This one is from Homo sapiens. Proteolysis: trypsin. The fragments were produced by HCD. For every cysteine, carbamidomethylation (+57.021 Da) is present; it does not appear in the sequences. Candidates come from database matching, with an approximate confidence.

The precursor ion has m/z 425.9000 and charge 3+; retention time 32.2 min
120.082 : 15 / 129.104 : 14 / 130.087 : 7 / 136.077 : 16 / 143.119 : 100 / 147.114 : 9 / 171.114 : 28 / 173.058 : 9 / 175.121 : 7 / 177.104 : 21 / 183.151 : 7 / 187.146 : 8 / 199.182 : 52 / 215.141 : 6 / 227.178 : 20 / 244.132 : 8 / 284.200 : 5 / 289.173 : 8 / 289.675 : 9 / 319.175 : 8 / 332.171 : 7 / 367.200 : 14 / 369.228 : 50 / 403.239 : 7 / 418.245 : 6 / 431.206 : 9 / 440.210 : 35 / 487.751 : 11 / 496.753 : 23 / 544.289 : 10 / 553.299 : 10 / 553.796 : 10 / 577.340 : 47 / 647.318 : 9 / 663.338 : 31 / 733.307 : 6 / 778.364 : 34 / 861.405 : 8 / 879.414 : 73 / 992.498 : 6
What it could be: {"GILLTDGSEKDK": 0.99}
Precursor error: +5.0 ppm | From protein: SWI/SNF-related matrix-associated actin-dependent regulator of chromatin subfamily A member 2 (SMARCA2, P51531) | Protein positions: 985-996 | Taxon: Homo sapiens | Precursor neutral mass: 1274.678 Da | Residues the ladder does not order: G1-I2, G7-D11
Assigned peaks: 147.114 = y1 +K, 663.338 = y6, 332.171 = y6²⁺, 778.364 = y7 +D, 879.414 = y8 +T, 440.210 = y8²⁺, 992.498 = y9 +L, 496.753 = y9²⁺, 553.299 = y10²⁺ +L, 171.114 = b2 +GI, 284.200 = b3 +L, 129.104 = y1-H2O, 130.087 = y1-NH3, 244.132 = y2-H2O, 861.405 = y8-H2O, 431.206 = y8-H2O²⁺, 487.751 = y9-H2O²⁺, 544.289 = y10-H2O²⁺, 143.119 = a2, 173.058 = internal DG, 187.146 = internal LT-CO, 199.182 = internal IL-CO, 215.141 = internal LT, 227.178 = internal IL, 553.796 = y10²⁺+i